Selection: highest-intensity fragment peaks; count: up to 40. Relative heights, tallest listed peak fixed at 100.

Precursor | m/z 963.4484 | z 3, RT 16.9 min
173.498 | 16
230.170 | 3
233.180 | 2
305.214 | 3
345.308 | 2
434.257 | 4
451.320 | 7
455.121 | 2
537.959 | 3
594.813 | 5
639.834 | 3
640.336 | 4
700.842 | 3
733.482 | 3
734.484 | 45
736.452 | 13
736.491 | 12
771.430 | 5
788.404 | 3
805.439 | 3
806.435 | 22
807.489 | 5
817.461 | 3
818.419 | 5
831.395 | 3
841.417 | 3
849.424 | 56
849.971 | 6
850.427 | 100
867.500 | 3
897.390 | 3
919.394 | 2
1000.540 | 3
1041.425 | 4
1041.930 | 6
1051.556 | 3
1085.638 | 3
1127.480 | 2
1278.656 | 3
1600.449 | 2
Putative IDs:
  [+304.2071]-EEC[+57.0215]SSTESTQQEHEDAPSTK[+304.2071], probability 0.90
Mods: a TMTpro tag on the N-terminus, carbamidomethylation on C3 and a TMTpro tag on K20
Calculated mass: 2887.3275 Da
Precursor mass error: -1.4 ppm
Intensity explained: 15%
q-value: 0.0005
Neutral mass: 2887.323 Da
Identified fragments:
451.32 y1
736.45 y4
807.49 y5
1051.56 y7
594.81 y8^2
434.26 b1
897.39 b5
1127.48 b7
919.39 b13^2
1041.43 b15^2
305.21 cleaved tag
1041.93 b15^2+i

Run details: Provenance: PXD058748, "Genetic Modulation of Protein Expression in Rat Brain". The sample was prepared from Rattus norvegicus. Sample details: material: whole brain. The peptides come from proteins digested with trypsin. Instrument: Orbitrap Fusion; fragmentation: HCD.